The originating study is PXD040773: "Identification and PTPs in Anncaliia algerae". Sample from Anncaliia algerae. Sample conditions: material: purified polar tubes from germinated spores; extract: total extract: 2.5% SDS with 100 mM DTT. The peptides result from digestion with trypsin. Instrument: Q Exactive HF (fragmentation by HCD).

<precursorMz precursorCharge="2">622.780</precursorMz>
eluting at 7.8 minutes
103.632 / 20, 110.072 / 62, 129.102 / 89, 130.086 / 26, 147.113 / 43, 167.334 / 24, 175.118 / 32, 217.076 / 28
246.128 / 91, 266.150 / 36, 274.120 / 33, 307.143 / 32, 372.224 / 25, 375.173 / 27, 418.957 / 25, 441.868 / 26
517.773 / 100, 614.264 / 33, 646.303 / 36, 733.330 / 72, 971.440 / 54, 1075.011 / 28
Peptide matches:
#1 C(cam)LTHSGC(cam)GPGAK | very strong, 99%
Modifications: carbamidomethylation on C1 and carbamidomethylation on C7 | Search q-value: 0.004 | Measured neutral mass: 1243.545 Da | Order not fixed by the main ion series: C1-L2, G6-G8, P9-A11
Peak labels:
y1	147.113
y4	372.224
y7	646.303
y8	733.330
y10	971.440
b2	274.120
b3	375.173
y1-H2O	129.102
y1-NH3	130.086
a2	246.128
prec-NH3++	614.264
immonium H	110.072